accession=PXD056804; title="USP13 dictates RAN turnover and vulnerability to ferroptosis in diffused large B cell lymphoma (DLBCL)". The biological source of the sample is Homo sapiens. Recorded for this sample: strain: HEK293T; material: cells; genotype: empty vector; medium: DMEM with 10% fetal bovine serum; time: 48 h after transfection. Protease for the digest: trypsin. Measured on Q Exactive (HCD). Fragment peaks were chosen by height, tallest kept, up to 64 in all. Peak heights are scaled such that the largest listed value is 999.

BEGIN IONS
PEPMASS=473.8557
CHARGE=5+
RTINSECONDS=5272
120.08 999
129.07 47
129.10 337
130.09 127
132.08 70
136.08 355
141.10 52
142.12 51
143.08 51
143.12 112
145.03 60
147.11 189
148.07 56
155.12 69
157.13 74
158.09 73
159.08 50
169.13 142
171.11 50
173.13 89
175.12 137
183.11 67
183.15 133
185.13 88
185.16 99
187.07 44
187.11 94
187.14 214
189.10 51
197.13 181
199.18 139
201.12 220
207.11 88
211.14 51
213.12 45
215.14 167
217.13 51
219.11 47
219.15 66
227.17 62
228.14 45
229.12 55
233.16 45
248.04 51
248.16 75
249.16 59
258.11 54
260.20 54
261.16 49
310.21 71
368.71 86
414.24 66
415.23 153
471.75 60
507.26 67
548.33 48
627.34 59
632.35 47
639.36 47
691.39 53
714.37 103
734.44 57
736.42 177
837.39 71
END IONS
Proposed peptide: LTLYDIAHTPGVAADLSHIETK, probability 90%
Modifications: none | Formula: C106H169N27O34 | Theoretical neutral mass: 2364.2325 Da | Error: +4.0 ppm | Share of listed intensity explained: 32% | Backbone bonds with an ion: 8 of 21 | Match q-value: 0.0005
Peak annotations:
129.10	y1-H2O
130.09	y1-NH3
136.08	immonium Y
147.11	y1
187.14	a2
189.10	y3^2
197.13	b2-H2O
215.14	b2
228.14	int GVA
248.16	y2
258.11	int AAD
310.21	b3-H2O
471.75	y8^2
507.26	y9^2
627.34	y5
714.37	y6